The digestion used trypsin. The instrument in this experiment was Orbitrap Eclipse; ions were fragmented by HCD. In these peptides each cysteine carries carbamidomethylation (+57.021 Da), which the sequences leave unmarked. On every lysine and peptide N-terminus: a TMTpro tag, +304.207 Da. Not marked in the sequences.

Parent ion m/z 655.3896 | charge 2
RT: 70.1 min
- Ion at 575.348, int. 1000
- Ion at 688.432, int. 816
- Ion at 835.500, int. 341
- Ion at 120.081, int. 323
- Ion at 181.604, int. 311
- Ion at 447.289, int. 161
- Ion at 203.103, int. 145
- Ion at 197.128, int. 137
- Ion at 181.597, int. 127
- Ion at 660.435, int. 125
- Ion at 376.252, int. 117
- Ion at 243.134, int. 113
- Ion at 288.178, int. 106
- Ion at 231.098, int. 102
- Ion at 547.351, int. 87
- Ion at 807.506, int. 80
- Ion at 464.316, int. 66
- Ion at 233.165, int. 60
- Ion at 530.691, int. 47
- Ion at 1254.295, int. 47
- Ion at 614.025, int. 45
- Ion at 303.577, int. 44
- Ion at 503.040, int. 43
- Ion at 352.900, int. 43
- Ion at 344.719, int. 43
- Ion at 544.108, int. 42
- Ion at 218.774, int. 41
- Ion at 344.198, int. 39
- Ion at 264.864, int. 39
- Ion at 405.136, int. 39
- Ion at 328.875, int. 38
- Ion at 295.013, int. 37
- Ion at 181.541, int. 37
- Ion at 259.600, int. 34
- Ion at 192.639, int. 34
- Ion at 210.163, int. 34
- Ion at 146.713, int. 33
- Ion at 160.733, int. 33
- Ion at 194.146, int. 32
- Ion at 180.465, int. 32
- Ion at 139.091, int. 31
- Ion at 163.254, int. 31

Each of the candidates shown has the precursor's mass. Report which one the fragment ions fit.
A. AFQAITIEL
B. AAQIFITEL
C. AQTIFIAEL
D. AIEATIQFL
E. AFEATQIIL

B. Match counts for b and y ions: 2 for A, 5 for B, 1 for C, 1 for D and 1 for E.

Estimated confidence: strong
Interpreted peaks: 120.081 is F immonium | 203.103 is TE-CO internal | 231.098 is TE internal | 243.134 is y2-H2O | 376.252 is b1 | 447.289 is b2 | 547.351 is a3 | 575.348 is b3 | 660.435 is a4 | 688.432 is b4 | 807.506 is a5 | 835.500 is b5